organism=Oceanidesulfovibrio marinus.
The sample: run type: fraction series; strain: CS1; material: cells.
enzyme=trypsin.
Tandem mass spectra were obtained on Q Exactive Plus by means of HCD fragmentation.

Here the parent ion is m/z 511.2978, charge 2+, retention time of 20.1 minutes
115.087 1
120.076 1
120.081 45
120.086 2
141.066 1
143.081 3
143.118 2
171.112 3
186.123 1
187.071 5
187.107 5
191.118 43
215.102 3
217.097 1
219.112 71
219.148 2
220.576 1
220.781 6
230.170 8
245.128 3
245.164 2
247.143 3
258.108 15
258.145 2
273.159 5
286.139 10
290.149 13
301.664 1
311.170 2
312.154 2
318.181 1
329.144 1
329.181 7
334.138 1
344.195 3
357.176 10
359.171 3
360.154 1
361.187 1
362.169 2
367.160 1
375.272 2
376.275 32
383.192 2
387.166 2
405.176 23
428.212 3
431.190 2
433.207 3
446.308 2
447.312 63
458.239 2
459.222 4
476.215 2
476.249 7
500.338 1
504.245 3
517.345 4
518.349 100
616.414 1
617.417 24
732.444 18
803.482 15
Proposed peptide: FAADVAAK(tmt) 99%
Molecular formula: C44[13C]4H77N10[15N]O13
Calculated monoisotopic mass: 1020.5807 Da
Precursor error: +0.4 ppm
Observed mass: 1020.581 Da
Annotation:
* 376.275 = y(1)
* 447.312 = y(2)
* 518.349 = y(3)
* 617.417 = y(4)
* 732.444 = y(5)
* 803.482 = y(6)
* 219.112 = b(2)
* 290.149 = b(3)
* 405.176 = b(4)
* 504.245 = b(5)
* 500.338 = y(3)-18
* 387.166 = b(4)-18
* 191.118 = a(2)
* 476.249 = a(5)
* 115.087 = int AA-28
* 143.081 = int AA
* 143.118 = int VA-28
* 171.112 = int VA
* 187.071 = int AD
* 187.107 = int DV-28
* 215.102 = int DV
* 258.108 = int AAD
* 286.139 = int ADV
* 357.176 = int AADV
* 120.081 = Imm-F
* 230.170 = cleaved tag